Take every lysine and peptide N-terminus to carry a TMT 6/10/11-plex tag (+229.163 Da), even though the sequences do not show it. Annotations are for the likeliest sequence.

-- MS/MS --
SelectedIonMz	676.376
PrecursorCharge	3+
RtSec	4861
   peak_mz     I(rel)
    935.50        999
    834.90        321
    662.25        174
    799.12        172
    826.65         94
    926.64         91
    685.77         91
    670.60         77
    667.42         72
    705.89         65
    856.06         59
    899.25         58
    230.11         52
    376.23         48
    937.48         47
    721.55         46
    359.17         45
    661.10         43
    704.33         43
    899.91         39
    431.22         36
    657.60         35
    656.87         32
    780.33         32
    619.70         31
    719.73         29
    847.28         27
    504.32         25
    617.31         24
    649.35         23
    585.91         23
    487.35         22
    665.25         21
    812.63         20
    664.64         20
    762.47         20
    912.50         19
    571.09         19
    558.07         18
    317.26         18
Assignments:
ion	m/z
y1	376.23
y2	504.32
y3	617.31
y4	704.33
y10 2+	685.77
y12 2+	799.12
y13 2+	856.06
b1	317.26
b2	431.22
b7	912.50
b10 2+	662.25
b11 2+	705.89
b13 2+	826.65
y1-NH3	359.17
y2-NH3	487.35
Interpretation: SNPELAAIFESIQK, carrying a sodium ion in place of a proton (+21.982 Da) at an undetermined site - moderate, 80% or SNPELAALFESIQK + a sodium ion in place of a proton (+21.982 Da) (site open) - very low, 10%
Mass alone cannot separate the I and L versions.
Precursor neutral mass: 2026.106 Da

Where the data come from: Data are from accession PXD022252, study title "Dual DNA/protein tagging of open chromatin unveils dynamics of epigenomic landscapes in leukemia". The sample originates from Homo sapiens. Sample conditions: material: nuclear lysate; extract: streptavidin enrichment of biotin-tagged chromatin proteins. Digestion of the proteins employed trypsin. MS2 spectra: CID, acquired on LTQ Orbitrap. Fragment tolerance: 0.5 m/z.